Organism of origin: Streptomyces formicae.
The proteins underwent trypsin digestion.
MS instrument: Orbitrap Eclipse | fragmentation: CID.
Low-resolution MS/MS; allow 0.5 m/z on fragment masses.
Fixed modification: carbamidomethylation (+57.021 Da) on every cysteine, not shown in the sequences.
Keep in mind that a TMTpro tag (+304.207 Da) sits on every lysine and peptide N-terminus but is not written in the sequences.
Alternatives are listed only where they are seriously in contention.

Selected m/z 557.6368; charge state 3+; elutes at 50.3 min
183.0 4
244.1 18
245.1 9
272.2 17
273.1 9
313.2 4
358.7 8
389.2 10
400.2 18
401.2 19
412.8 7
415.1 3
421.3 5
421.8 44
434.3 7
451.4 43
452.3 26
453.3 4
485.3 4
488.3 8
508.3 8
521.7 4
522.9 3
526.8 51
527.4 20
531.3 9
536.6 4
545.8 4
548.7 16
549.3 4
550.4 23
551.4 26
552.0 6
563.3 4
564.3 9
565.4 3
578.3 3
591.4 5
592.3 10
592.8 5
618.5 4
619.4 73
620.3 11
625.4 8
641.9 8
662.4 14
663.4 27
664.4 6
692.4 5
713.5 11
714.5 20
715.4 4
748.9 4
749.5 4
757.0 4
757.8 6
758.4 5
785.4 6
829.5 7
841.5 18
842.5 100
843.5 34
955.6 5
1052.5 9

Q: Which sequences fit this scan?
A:
1) EGQPIGCHVTLR [almost certain, 99%]

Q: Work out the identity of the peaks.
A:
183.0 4 unassigned
244.1 18 unassigned
245.1 9 unassigned
272.2 17 unassigned
273.1 9 unassigned
313.2 4 unassigned
358.7 8 unassigned
389.2 10 y3
400.2 18 unassigned
401.2 19 unassigned
412.8 7 unassigned
415.1 3 unassigned
421.3 5 unassigned
421.8 44 y7++
434.3 7 b1
451.4 43 unassigned
452.3 26 unassigned
453.3 4 unassigned
485.3 4 unassigned
488.3 8 y4
508.3 8 unassigned
521.7 4 unassigned
522.9 3 unassigned
526.8 51 y9++
527.4 20 unassigned
531.3 9 unassigned
536.6 4 unassigned
545.8 4 unassigned
548.7 16 unassigned
549.3 4 unassigned
550.4 23 unassigned
551.4 26 unassigned
552.0 6 unassigned
563.3 4 unassigned
564.3 9 unassigned
565.4 3 unassigned
578.3 3 unassigned
591.4 5 unassigned
592.3 10 b8++
592.8 5 unassigned
618.5 4 unassigned
619.4 73 b3 or y11++
620.3 11 unassigned
625.4 8 y5
641.9 8 b9++
662.4 14 unassigned
663.4 27 unassigned
664.4 6 unassigned
692.4 5 b10++
713.5 11 unassigned
714.5 20 unassigned
715.4 4 unassigned
748.9 4 b11++
749.5 4 unassigned
757.0 4 unassigned
757.8 6 unassigned
758.4 5 unassigned
785.4 6 y6
829.5 7 b5
841.5 18 unassigned
842.5 100 y7
843.5 34 y7 13C
955.6 5 y8
1052.5 9 y9